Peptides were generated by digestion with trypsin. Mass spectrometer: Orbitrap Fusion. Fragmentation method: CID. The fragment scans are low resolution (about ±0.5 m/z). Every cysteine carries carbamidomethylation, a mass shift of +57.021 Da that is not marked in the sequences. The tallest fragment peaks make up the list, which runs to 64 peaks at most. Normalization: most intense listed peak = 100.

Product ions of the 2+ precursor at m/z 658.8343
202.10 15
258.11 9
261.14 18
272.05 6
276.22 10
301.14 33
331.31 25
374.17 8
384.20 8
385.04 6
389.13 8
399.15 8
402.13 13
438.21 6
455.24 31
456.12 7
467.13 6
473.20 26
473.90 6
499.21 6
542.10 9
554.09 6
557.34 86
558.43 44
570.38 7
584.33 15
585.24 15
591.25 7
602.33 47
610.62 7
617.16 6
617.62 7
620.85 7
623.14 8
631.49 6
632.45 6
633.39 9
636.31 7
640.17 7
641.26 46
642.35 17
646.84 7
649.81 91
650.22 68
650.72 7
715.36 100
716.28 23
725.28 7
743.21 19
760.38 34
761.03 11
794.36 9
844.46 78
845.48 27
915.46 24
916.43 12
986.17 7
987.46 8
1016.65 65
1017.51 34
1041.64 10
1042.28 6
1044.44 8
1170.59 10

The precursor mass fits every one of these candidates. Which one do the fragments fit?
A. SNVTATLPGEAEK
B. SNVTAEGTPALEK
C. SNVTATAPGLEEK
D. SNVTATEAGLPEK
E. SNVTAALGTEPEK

Candidate B.

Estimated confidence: 99%
Assignments: 276.22 -> y2 +EK | 389.13 -> y3 +L | 557.34 -> y5 +PA | 715.36 -> y7 +GT | 844.46 -> y8 +E | 915.46 -> y9 +A | 1016.65 -> y10 +T | 202.10 -> b2 +SN | 301.14 -> b3 +V | 402.13 -> b4 +T | 473.20 -> b5 +A | 602.33 -> b6 +E | 760.38 -> b8 +GT | 1041.64 -> b11 +PAL | 1170.59 -> b12 +E | 258.11 -> y2-H2O | 384.20 -> b4-H2O | 455.24 -> b5-H2O | 584.33 -> b6-H2O | 585.24 -> b6-NH3 | 641.26 -> b7-H2O | 374.17 -> a4 | 649.81 -> parent-H2O²⁺ | 642.35 -> b7-H2O isotope | 716.28 -> y7 isotope | 845.48 -> y8 isotope | 916.43 -> y9 isotope | 1017.51 -> y10 isotope